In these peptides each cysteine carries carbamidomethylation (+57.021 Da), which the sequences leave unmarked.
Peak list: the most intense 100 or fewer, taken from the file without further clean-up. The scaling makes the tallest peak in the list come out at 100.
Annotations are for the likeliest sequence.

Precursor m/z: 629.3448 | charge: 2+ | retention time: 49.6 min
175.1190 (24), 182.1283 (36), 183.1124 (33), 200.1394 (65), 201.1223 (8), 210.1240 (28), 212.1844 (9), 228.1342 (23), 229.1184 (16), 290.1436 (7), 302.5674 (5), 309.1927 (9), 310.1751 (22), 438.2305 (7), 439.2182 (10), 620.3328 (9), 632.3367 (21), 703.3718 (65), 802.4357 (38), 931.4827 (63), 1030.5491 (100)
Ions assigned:
175.12 → y1
200.14 → a2
201.12 → int(VE-CO)
210.12 → b2-H2O
228.13 → b2
229.12 → int(VE)
290.14 → y2
309.19 → b3-H2O
310.18 → b3-NH3
438.23 → b4-H2O
439.22 → b4-NH3
620.33 → prec-H2O++
632.34 → y5
703.37 → y6
802.44 → y7
931.48 → y8
1030.55 → y9
Proposed peptide: QVVEVATQIDR - secure
Explained intensity: 86%
Residues the ladder does not order: Q1-V2, T7-I9

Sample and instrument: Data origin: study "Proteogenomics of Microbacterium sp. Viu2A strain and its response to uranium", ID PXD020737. Organism(s): Microbacterium sp. The sample: strain: Viu2A. Cleaved with trypsin. Data were collected on Q Exactive HF.